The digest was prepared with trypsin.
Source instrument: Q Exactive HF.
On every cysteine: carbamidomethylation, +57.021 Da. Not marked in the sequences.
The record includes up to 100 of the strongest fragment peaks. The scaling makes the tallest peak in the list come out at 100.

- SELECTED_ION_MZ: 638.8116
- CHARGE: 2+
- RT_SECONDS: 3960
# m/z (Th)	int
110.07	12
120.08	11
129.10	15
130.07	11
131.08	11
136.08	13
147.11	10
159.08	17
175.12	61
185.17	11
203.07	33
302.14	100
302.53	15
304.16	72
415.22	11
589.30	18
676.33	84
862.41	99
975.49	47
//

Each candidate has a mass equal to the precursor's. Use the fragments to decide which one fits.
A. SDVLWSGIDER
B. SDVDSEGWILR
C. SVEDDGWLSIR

Candidate A.

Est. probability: 99%
Assignments: [(302.14, "b3"), (862.41, "y7"), (676.33, "y6"), (304.16, "y2"), (175.12, "y1"), (975.49, "y8"), (203.07, "b2"), (589.30, "y5"), (415.22, "b4")]